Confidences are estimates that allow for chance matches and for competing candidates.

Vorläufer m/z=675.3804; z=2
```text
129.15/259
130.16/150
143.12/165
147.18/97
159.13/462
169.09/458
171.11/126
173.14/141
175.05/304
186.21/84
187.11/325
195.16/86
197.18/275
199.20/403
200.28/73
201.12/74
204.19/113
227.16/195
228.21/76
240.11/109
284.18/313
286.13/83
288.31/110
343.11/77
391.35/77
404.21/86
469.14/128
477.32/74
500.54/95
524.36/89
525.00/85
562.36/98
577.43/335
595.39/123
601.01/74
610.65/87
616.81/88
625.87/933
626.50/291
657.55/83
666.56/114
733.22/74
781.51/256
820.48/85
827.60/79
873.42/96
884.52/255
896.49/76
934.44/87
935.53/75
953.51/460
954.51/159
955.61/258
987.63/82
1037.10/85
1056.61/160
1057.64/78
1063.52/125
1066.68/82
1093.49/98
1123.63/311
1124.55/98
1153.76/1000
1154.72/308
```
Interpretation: ILGLGDGEAHVIR
ID confidence: 99%
Theoretical neutral mass: 1348.7463 Da
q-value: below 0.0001
Protein: Beta-carbonic anhydrase 1 (MSMEI_4858, I7G6I0)
Protein positions: 45-57
Precursor neutral mass: 1348.746 Da
Annotated peaks:
- 175.05: y1
- 199.20: a2
- 227.16: b2
- 284.18: b3
- 288.31: y2
- 391.35: y7^2
- 477.32: y9^2
- 524.36: y4
- 562.36: y11^2
- 577.43: y5-H2O
- 595.39: y5
- 626.50: b7
- 666.56: parent-H2O^2
- 781.51: y7
- 896.49: y8
- 953.51: y9
- 954.51: y9 13C
- 1066.68: y10
- 1123.63: y11
- 1124.55: y11 13C

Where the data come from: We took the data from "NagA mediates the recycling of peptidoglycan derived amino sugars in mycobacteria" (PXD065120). Source organism: Mycolicibacterium smegmatis. Conditions of this sample: material: whole cells; medium: Middlebrook 7H9; time: mid-exponential phase (OD600 0.8); genotype: wild type. The peptides result from digestion with trypsin. Acquisition was done on Orbitrap Fusion. Fragment masses are of low resolution, good to about 0.5 m/z.